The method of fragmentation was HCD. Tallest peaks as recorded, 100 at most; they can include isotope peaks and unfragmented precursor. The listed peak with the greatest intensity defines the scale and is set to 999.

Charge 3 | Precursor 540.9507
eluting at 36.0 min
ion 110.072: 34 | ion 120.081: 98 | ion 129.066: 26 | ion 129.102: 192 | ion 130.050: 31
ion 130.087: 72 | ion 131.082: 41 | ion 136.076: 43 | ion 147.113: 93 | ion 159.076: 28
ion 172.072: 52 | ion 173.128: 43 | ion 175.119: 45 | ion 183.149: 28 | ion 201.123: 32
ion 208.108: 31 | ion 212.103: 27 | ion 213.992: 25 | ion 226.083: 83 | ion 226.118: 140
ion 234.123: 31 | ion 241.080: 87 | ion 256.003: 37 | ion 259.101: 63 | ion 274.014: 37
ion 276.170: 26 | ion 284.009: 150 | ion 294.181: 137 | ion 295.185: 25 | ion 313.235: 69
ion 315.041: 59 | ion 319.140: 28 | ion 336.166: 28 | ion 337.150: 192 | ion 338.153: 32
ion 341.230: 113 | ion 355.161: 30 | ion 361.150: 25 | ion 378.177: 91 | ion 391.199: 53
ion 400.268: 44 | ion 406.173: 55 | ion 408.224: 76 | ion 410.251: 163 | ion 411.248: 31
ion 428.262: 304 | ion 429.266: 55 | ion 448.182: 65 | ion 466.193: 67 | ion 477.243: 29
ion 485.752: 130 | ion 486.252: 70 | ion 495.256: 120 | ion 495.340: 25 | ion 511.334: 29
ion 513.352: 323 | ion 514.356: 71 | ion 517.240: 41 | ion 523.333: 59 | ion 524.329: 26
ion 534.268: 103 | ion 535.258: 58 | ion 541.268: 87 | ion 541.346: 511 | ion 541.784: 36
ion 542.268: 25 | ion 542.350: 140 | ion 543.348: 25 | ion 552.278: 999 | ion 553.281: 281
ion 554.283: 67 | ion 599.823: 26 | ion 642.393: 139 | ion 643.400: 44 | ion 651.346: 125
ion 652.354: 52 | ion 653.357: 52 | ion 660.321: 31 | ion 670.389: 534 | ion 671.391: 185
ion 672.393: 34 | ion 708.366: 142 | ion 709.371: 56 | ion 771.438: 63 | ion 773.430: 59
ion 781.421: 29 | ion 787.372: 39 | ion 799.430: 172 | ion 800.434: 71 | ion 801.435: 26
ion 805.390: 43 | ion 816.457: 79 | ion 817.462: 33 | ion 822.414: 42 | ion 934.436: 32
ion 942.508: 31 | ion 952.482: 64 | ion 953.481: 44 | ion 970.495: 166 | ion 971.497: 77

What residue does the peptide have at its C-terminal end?
The residue is lysine (K).

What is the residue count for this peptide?
Peptide length = 15 residues.

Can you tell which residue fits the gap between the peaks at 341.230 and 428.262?
gap=87.032; residue=serine (S); residue mass=87.032

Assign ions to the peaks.
147.113	y1 +K
294.181	y2 +F
408.224	y3 +N
495.256	y4 +S
552.278	y5 +G
651.346	y6 +V
708.366	y7 +G
822.414	y8 +N
341.230	b3 +RAL
428.262	b4 +S
670.389	b6 +LE
799.430	b7 +E
970.495	b9 +NG
485.752	b9++
129.102	y1-H2O
130.087	y1-NH3
276.170	y2-H2O
391.199	y3-NH3
477.243	y4-H2O
534.268	y5-H2O
805.390	y8-NH3
410.251	b4-H2O
523.333	b5-H2O
653.357	b6-NH3
781.421	b7-H2O
952.482	b9-H2O
313.235	a3
400.268	a4
642.393	a6
771.438	a7
172.072	NG internal
173.128	LS-CO internal
201.123	LS internal
406.173	GSNF internal
120.081	immonium F
295.185	y2 iso1
429.266	b4 iso1
486.252	b9++ iso1
553.281	y5 iso1
554.283	y5 iso2
643.400	a6 iso1
652.354	y6 iso1
671.391	b6 iso1
672.393	b6 iso2
709.371	y7 iso1
800.434	b7 iso1
801.435	b7 iso2
953.481	b9-H2O iso1
971.497	b9 iso1

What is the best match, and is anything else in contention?
  RALSLEENGVGSNFK	99%

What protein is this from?
Dedicator of cytokinesis protein 8 (DOCK8, Q8NF50), residues 448 to 462.

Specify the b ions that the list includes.
b3, b4, b6, b7 and b9.